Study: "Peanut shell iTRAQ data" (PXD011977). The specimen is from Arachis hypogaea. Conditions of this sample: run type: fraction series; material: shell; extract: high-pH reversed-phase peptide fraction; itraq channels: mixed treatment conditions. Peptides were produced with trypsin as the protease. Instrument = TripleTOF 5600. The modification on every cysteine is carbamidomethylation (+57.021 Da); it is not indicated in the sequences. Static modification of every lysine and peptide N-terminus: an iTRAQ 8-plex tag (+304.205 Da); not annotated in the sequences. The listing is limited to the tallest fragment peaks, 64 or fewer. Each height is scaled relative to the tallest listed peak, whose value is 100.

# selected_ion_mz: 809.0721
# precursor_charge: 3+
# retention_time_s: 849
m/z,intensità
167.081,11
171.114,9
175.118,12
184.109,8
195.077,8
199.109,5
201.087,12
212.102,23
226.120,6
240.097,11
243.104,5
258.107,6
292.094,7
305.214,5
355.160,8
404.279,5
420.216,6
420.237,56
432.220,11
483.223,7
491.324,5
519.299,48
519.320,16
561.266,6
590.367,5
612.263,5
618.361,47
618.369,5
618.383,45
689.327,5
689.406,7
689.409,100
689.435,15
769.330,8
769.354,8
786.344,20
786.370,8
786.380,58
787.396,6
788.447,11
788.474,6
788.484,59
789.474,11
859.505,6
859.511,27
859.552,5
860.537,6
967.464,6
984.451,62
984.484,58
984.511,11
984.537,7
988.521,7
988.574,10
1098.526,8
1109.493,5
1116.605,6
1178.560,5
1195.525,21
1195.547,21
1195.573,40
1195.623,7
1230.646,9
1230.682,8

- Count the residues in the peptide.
  It contains 19 residues.

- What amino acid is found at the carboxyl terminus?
  Residue: arginine (R).

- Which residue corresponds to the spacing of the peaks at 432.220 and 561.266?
  The residue mass of glutamate (E) is 129.043, which matches the gap of 129.046.

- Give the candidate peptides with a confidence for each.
  DVVAVAEQNPNPTPQEQER
Posterior probability: 0.99

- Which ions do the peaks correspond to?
  internal VA: 171.114
y1: 175.118
internal NP-CO: 184.109
internal PT: 199.109
internal AE: 201.087
internal NP: 212.102
internal PQ: 226.120
internal EQ-H2O: 240.097
internal EQ: 258.107
whole tag: 305.214
internal PQE: 355.160
b1: 420.237
y3: 432.220
internal PQEQ: 483.223
b2: 519.299
y4: 561.266
internal PQEQE: 612.263
b3: 618.383
y5: 689.327
b4: 689.409
y6-NH3: 769.354
y6: 786.370
b5: 788.484
b6: 859.511
y8-NH3: 967.464
y8: 984.484
b7: 988.574
y9: 1098.526
b8: 1116.605
y10-NH3: 1178.560
y10: 1195.573
b9: 1230.646